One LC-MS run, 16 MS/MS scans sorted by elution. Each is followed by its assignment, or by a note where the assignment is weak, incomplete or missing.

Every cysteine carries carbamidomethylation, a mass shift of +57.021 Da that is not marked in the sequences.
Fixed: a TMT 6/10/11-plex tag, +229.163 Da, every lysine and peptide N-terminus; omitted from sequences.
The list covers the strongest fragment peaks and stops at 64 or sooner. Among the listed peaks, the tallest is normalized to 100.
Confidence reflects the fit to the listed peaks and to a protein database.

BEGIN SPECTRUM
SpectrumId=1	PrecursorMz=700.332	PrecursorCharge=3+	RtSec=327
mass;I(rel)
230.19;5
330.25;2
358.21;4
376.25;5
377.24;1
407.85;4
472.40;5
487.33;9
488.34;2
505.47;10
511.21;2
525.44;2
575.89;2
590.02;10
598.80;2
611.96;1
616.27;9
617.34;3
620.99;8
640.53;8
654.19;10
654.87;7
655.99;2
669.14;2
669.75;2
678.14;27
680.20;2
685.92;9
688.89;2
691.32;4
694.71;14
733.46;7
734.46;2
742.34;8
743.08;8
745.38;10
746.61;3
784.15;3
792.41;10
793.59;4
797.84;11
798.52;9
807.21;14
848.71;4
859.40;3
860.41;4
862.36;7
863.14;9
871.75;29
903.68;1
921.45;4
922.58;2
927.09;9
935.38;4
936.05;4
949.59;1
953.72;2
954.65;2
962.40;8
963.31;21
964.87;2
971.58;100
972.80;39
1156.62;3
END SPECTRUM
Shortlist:
1) QEEENPAEETGEEK and a sodium ion in place of a proton (+21.982 Da), position not fixed by the fragments, high, 90%
Protein's organism: Homo sapiens
Peak identities: 358.21 (b1); 376.25 (y1); 377.24 (y1+i); 487.33 (b2); 488.34 (b2+i); 505.47 (y2 or b7-H2O(2+)); 590.02 (b8(2+)); 616.27 (b3); 620.99 (y9(2+)); 654.19 (b9(2+)); 678.14 (y10(2+)); 691.32 (y4); 694.71 (precursor-H2O(3+)); 742.34 (y11(2+)); 745.38 (b4); 792.41 (y5); 793.59 (y5+i); 797.84 (b12(2+) or y12-H2O(2+)); 807.21 (y12(2+)); 859.40 (b5); 871.75 (y13(2+)); 921.45 (y6); 922.58 (y6+i)

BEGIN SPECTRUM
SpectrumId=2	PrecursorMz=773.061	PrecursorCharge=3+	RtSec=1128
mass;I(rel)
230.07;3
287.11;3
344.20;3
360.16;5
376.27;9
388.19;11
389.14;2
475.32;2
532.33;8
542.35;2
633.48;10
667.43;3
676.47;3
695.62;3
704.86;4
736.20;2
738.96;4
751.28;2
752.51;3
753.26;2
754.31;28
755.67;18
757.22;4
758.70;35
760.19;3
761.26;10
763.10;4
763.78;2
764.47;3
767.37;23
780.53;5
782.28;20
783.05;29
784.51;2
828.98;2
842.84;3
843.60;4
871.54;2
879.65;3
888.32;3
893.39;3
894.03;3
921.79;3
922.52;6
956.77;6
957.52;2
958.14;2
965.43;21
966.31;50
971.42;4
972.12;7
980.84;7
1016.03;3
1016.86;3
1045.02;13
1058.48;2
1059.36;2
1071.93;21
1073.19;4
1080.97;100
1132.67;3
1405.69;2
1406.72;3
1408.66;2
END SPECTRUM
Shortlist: none found

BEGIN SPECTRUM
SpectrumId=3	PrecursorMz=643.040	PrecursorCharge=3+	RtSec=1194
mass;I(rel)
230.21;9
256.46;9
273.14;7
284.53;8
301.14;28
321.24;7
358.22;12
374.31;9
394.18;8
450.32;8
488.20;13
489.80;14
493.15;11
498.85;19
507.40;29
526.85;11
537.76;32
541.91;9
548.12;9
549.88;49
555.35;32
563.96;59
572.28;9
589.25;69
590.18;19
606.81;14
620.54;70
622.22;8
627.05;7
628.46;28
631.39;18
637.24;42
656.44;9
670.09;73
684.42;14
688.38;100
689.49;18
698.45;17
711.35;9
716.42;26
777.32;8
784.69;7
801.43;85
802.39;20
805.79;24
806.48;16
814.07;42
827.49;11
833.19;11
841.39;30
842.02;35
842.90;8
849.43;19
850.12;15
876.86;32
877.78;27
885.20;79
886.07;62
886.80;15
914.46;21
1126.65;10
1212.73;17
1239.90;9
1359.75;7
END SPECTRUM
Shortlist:
1) APR[Methyl]FPSNIIVTNGAAR, high, 85%
2) anything else, very low, 15%
Modified residues: methylation on R3
Elemental formula: C83[13C]4H144N25[15N]O23
Matched intensity: 57%
Protein's organism: Homo sapiens
Residues whose order the peaks leave open: P2-R3, P5-S6, G13-A14
Peak identities: 273.14 (a1); 301.14 (b1); 358.22 (b4(2+)); 374.31 (y4); 450.32 (b6(2+)); 488.20 (y5); 507.40 (b7(2+)); 563.96 (b8(2+)); 572.28 (y6-NH3); 589.25 (y6); 590.18 (y6+i); 606.81 (y12(2+)); 620.54 (b9(2+)); 637.24 (precursor-H2O(3+)); 670.09 (b10(2+)); 688.38 (y7); 689.49 (y7+i); 698.45 (b4-NH3); 711.35 (b11-H2O(2+)); 777.32 (b12(2+)); 801.43 (y8); 802.39 (y8+i); 814.07 (y15(2+)); 841.39 (b14(2+)); 876.86 (b15(2+)); 914.46 (y9); 1126.65 (b8); 1212.73 (y12); 1359.75 (y13)

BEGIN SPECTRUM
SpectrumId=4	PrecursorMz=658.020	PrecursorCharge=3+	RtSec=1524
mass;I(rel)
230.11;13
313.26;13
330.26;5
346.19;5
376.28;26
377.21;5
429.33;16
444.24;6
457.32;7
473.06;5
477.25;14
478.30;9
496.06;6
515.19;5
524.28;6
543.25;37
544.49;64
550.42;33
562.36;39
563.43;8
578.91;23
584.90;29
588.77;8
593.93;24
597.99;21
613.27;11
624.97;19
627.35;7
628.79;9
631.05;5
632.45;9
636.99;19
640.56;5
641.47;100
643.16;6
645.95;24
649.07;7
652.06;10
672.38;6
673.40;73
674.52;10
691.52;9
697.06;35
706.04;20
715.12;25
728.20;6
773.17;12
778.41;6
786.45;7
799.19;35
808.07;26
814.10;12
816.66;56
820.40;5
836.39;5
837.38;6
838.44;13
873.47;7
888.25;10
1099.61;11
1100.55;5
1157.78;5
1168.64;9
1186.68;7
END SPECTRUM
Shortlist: no reliable match

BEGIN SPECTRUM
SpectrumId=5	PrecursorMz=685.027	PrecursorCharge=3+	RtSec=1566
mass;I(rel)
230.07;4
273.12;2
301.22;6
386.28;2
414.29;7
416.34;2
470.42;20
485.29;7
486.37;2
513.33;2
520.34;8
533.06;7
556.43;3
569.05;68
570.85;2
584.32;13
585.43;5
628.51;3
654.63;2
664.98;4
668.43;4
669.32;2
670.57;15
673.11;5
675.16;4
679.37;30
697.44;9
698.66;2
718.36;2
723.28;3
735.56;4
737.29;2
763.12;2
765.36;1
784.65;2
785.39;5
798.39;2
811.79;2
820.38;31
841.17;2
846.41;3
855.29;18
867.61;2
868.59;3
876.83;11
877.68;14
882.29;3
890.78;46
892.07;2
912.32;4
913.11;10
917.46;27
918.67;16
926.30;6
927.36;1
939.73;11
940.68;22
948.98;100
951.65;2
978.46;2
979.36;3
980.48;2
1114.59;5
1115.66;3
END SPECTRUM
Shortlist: no reliable match

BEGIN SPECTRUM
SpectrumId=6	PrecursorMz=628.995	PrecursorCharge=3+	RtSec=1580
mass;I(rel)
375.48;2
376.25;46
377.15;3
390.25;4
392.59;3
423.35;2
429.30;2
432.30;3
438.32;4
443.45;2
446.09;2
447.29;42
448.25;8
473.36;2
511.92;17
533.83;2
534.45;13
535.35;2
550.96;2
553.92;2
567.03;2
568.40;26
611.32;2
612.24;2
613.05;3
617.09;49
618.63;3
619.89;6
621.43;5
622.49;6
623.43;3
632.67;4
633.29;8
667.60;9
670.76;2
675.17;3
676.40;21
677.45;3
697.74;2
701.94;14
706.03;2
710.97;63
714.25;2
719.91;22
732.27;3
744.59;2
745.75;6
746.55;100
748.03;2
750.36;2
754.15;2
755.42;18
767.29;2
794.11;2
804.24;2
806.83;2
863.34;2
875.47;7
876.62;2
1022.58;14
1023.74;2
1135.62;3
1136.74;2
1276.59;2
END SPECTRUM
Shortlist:
1) WNNCAFLESSAK, very high, 99%
Modified residues: only the fixed ones
Elemental formula: C78[13C]8H131N19[15N]2O24S
Matched intensity: 70%
Residues whose order the peaks leave open: W1-A5, E8-S9
Peak identities: 376.25 (y1); 377.15 (y1+i); 432.30 (y6(2+)); 447.29 (y2); 448.25 (y2+i); 511.92 (b6(2+)); 534.45 (y3); 535.35 (y3+i); 568.40 (b7(2+)); 667.60 (b9-H2O(2+)); 676.40 (b9(2+)); 710.97 (b10-H2O(2+)); 719.91 (b10(2+)); 746.55 (b11-H2O(2+)); 755.42 (b11(2+)); 875.47 (b5); 876.62 (b5+i); 1022.58 (b6); 1023.74 (b6+i); 1135.62 (b7); 1136.74 (b7+i)

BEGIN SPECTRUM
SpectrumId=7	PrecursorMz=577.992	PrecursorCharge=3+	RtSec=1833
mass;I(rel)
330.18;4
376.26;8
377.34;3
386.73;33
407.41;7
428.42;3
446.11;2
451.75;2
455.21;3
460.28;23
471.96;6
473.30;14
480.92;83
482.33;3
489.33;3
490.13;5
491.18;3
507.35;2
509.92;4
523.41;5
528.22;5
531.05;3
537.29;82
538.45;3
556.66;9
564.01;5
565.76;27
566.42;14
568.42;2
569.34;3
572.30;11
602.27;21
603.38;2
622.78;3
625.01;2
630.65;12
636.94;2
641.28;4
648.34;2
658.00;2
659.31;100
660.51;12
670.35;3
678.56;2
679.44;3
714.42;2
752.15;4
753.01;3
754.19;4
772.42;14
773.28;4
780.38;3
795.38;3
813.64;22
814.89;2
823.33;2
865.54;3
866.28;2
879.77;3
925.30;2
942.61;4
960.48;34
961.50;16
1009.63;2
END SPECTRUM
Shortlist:
1) LIEEVM[Oxidation]IGED[Dehydrated]K, high, 85%
2) anything else, very low, 15%
Modified residues: oxidation on M6 and dehydration on D10
Elemental formula: C71[13C]8H132N14[15N]2O24S
Matched intensity: 71%
Protein's organism: Homo sapiens
Residues whose order the peaks leave open: L1-E4
Peak identities: 376.26 (y1); 377.34 (y1+i); 386.73 (y5(2+)); 428.42 (a2); 460.28 (y6(2+)); 473.30 (y2); 480.92 (b6(2+)); 509.92 (y7(2+)); 537.29 (b7(2+)); 572.30 (precursor-H2O(3+)); 602.27 (y3); 603.38 (y3+i); 630.65 (b9(2+)); 641.28 (y4-H2O); 659.31 (y4); 660.51 (y4+i); 714.42 (b4); 772.42 (y5); 773.28 (y5+i); 960.48 (b6); 961.50 (b6+i)

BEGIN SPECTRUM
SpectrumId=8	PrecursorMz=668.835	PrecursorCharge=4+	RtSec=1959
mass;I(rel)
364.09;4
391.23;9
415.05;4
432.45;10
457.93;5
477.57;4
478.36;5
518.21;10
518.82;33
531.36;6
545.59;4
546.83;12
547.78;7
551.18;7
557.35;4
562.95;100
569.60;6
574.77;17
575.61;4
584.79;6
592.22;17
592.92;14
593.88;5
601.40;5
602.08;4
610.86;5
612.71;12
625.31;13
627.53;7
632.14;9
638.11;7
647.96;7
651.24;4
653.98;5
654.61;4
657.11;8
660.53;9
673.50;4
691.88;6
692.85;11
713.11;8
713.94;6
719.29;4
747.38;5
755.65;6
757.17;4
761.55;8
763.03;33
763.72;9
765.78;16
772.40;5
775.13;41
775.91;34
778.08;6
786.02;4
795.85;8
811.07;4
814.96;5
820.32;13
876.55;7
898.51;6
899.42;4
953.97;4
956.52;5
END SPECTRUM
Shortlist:
1) LQELNAHIVVSDPEDITDCPR, carrying a sodium ion in place of a proton (+21.982 Da) at an undetermined site, high, 90%
Protein's organism: Homo sapiens
Peak identities: 518.21 (b7(2+)); 562.95 (y9(2+)); 574.77 (b8(2+)); 592.22 (y15(3+)); 761.55 (y6); 763.03 (y13(2+)); 765.78 (b12-H2O(2+)); 775.13 (b12(2+)); 898.51 (b6); 899.42 (b6+i)

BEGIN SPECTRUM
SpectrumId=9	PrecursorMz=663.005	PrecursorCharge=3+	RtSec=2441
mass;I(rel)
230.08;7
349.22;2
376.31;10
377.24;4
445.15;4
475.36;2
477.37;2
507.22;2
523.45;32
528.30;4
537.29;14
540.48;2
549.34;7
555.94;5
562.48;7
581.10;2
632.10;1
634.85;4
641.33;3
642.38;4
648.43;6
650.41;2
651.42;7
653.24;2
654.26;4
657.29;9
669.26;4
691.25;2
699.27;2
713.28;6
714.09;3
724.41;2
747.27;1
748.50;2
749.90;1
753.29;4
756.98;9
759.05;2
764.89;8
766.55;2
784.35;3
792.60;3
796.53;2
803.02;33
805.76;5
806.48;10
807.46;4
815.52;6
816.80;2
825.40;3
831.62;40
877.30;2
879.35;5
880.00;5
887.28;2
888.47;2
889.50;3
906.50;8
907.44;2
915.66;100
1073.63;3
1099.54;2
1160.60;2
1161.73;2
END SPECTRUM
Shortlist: unidentified

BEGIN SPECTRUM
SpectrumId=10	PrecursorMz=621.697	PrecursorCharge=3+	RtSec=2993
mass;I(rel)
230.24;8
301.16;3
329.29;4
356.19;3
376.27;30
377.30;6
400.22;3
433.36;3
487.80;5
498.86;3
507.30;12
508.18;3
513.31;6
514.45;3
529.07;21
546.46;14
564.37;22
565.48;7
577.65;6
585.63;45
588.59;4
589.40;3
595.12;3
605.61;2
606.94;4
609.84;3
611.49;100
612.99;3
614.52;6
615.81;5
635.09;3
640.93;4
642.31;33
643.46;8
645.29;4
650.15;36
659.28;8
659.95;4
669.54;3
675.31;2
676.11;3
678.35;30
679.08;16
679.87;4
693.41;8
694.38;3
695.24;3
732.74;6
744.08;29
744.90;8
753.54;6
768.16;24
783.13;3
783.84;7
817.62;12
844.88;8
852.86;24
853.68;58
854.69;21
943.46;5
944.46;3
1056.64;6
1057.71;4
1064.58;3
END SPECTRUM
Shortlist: no reliable match

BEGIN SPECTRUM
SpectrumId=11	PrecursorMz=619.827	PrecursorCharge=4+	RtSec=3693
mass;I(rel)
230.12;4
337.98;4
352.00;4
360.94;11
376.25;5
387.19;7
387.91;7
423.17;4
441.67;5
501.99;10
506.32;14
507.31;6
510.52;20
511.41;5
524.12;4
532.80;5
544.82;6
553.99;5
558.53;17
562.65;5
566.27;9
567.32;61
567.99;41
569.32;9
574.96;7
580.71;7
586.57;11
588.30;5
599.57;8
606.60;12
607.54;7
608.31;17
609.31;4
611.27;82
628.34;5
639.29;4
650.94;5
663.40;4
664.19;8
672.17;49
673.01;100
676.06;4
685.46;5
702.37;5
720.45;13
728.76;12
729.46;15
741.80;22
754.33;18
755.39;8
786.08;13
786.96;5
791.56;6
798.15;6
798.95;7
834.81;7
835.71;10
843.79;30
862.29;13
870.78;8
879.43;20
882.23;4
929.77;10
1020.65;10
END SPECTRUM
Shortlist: no reliable match

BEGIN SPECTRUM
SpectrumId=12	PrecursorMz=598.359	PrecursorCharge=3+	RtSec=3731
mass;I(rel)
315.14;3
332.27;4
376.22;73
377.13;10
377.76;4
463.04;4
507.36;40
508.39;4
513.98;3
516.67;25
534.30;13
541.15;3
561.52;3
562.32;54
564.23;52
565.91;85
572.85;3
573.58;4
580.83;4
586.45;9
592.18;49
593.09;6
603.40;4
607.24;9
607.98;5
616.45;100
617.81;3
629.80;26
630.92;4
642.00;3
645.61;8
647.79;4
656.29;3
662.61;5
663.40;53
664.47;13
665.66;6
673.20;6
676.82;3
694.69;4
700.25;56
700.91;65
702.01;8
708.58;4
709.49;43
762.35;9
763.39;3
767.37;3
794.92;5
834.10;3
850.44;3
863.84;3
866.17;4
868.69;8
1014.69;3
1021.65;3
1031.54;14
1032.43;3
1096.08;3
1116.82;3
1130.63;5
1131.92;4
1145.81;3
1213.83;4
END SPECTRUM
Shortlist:
1) PVDILTYVTWK, very high, 99%
Modified residues: only the fixed ones
Elemental formula: C81[13C]8H139N15[15N]2O21
Matched intensity: 62%
Protein's organism: Homo sapiens
Residues whose order the peaks leave open: P1-L5
Peak identities: 376.22 (y1); 377.13 (y1+i); 507.36 (b7-H2O(2+)); 513.98 (y6(2+)); 516.67 (b7(2+)); 562.32 (y2); 565.91 (b8(2+)); 592.18 (precursor-H2O(3+)); 607.24 (b9-H2O(2+)); 616.45 (b9(2+)); 663.40 (y3); 664.47 (y3+i); 709.49 (b10(2+)); 762.35 (y4); 763.39 (y4+i); 767.37 (b5); 850.44 (b6-H2O); 868.69 (b6); 1031.54 (b7); 1032.43 (b7+i); 1130.63 (b8)

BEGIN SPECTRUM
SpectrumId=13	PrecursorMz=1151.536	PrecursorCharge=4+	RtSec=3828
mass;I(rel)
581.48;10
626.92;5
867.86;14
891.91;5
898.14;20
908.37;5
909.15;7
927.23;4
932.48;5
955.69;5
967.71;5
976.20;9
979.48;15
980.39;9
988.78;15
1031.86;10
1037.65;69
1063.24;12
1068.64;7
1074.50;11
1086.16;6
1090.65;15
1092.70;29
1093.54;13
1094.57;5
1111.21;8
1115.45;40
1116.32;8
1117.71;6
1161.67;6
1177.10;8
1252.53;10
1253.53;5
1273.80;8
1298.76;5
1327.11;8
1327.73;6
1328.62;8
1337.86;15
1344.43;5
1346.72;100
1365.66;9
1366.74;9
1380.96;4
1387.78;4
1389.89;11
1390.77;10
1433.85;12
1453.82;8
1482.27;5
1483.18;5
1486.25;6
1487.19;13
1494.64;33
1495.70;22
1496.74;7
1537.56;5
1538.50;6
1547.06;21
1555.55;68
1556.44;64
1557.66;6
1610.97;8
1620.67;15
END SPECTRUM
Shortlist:
1) ADDTFEALCIEPFSSPPELPDVMKPQDSGSSANEQAVQ with a calcium ion in place of two protons (+37.947 Da) (unlocalised), low, 40%
2) anything else, low, 60%
Peak identities: 908.37 (b6); 979.48 (b7); 980.39 (b7+i); 1074.50 (b8-H2O); 1092.70 (b8); 1093.54 (b8+i); 1115.45 (y11); 1116.32 (y11+i); 1252.53 (b9); 1253.53 (b9+i); 1365.66 (b10); 1366.74 (b10+i); 1389.89 (y24(2+)); 1494.64 (b11); 1495.70 (b11+i); 1555.55 (y27(2+))

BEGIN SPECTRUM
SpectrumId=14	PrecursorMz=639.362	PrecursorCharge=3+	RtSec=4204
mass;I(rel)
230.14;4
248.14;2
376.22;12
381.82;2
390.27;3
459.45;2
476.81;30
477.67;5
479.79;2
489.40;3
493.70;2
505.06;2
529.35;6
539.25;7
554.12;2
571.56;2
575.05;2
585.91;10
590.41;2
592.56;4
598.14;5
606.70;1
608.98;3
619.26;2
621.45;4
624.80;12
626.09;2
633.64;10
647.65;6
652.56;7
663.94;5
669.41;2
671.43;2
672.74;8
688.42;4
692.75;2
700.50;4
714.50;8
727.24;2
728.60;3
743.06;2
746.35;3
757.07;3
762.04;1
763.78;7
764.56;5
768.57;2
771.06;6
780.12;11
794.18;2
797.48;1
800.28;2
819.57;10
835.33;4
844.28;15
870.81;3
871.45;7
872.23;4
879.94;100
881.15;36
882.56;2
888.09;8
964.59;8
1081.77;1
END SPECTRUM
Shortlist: no confident match

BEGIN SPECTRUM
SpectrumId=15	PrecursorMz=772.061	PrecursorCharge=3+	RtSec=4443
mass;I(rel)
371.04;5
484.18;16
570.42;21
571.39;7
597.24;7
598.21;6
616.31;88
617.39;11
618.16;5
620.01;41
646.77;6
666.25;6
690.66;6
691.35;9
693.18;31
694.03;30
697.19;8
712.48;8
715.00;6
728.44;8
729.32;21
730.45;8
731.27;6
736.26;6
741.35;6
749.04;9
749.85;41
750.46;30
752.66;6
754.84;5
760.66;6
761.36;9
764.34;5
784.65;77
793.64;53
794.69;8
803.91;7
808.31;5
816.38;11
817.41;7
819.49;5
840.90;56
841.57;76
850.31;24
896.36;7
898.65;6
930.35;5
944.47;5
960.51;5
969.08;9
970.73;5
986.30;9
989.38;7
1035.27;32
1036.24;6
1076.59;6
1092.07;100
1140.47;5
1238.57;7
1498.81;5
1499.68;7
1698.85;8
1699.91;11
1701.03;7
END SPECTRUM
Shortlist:
1) GM[Oxidation]YGIENEVFLSLPCILN, high, 90%
Modified residues: oxidation on M2
Elemental formula: C101[13C]4H165N22[15N]O31S2
Matched intensity: 55%
Protein's organism: Homo sapiens
Residues whose order the peaks leave open: G1-Y3, G4-E6, N7-E8, C15-I16, L17-N18
Peak identities: 570.42 (b8(2+)); 597.24 (b3); 616.31 (y5); 617.39 (y5+i); 620.01 (b9(2+)); 693.18 (b10(2+)); 729.32 (y6); 730.45 (y6+i); 749.85 (b11(2+)); 784.65 (b12-H2O(2+)); 793.64 (b12(2+)); 816.38 (y7); 817.41 (y7+i); 840.90 (b13-H2O(2+)); 850.31 (b13(2+)); 896.36 (b6); 898.65 (b14(2+)); 1035.27 (b16(2+)); 1076.59 (y9); 1238.57 (b9); 1498.81 (b11); 1698.85 (b13); 1699.91 (y15-H2O); 1701.03 (y15-H2O+i)

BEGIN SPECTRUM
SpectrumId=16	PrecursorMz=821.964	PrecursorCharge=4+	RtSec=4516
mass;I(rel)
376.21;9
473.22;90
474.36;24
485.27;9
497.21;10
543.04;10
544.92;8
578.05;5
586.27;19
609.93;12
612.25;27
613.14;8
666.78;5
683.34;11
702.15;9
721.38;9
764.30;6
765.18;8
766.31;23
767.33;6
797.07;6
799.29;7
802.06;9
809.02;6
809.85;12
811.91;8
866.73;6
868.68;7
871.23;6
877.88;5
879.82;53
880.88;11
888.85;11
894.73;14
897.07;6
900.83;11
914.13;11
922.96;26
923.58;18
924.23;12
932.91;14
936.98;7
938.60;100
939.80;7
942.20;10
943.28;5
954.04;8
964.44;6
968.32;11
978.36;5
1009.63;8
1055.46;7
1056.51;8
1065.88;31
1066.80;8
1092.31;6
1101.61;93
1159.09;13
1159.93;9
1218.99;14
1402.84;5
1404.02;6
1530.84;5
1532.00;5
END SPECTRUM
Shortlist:
1) AIFFPAATGILAGANISGDLADPQSAIPK, high, 90%
Modified residues: only the fixed ones
Elemental formula: C145[13C]8H244N34[15N]2O43
Matched intensity: 40%
Protein's organism: Homo sapiens
Residues whose order the peaks leave open: A1-I10, L11-A12, G13-A14, N15-I16, G18-L20, A21-D22, P23-A26
Peak identities: 376.21 (y1); 473.22 (y2); 474.36 (y2+i); 485.27 (y7(2+)); 586.27 (y3); 609.93 (b10(2+)); 764.30 (y13(2+)); 766.31 (b14(2+)); 811.91 (y14-H2O(2+)); 877.88 (y15(2+)); 879.82 (b16(2+)); 922.96 (b17(2+)); 932.91 (y17-H2O(2+)); 942.20 (y17(2+)); 1056.51 (b20-H2O(2+)); 1065.88 (b20(2+)); 1159.09 (b22(2+)); 1402.84 (b12); 1404.02 (b12+i); 1530.84 (b14); 1532.00 (b14+i)

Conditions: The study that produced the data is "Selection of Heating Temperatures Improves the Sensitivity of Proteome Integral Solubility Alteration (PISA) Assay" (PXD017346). The sample is from Homo sapiens. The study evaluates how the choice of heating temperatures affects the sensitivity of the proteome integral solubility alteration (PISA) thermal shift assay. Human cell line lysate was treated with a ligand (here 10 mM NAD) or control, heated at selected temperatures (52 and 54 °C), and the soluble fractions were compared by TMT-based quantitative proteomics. Recorded for this sample: material: cell line lysate. Proteins were proteolysed with trypsin. Instrument used: Orbitrap Fusion. Fragmentation used: CID. Expect fragment mass errors of up to 0.5 m/z.